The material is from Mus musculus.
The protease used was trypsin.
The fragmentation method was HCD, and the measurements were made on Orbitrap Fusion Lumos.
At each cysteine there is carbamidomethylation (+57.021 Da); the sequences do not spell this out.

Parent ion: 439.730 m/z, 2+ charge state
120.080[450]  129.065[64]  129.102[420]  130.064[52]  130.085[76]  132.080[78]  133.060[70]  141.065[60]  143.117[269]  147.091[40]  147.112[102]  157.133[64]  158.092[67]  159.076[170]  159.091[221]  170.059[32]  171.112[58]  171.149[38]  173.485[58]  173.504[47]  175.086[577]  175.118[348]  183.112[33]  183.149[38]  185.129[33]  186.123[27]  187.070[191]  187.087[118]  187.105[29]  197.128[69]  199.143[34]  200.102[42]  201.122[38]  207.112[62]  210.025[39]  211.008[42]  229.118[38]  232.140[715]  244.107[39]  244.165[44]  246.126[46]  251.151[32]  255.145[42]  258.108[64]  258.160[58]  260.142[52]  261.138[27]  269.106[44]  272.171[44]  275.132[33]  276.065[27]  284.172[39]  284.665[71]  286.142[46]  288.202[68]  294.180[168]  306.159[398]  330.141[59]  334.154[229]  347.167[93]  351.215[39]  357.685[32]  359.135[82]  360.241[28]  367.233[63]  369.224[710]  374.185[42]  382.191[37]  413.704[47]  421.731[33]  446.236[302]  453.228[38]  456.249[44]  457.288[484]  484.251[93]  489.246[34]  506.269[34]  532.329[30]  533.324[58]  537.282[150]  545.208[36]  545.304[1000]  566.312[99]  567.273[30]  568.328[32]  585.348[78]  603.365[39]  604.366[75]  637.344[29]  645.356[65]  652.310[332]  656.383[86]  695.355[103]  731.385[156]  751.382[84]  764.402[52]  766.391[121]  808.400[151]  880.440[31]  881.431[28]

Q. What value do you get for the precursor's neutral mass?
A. 877.445 Da; that is (m/z − 1.00728) times 2.

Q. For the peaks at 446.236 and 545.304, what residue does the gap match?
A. A residue mass of 99.068, that of valine (V), matches the observed gap of 99.068.

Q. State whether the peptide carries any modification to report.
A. No modifications to list.

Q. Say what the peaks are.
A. 175.12 y1 +R | 232.14 y2 +G | 347.17 y3 +D | 446.24 y4 +V | 545.30 y5 +V | 731.39 y6 +W | 334.15 b2 +FW | 158.09 y1-NH3 | 330.14 y3-NH3 | 357.69 y6-NH3(2+) | 306.16 a2 | 120.08 imm(F) | 159.09 imm(W)

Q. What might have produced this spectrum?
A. FWVVDGR
Probability: 0.99

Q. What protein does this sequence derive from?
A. 5'-3' exonuclease PLD4 (Pld4, Q8BG07), residues 215 to 221.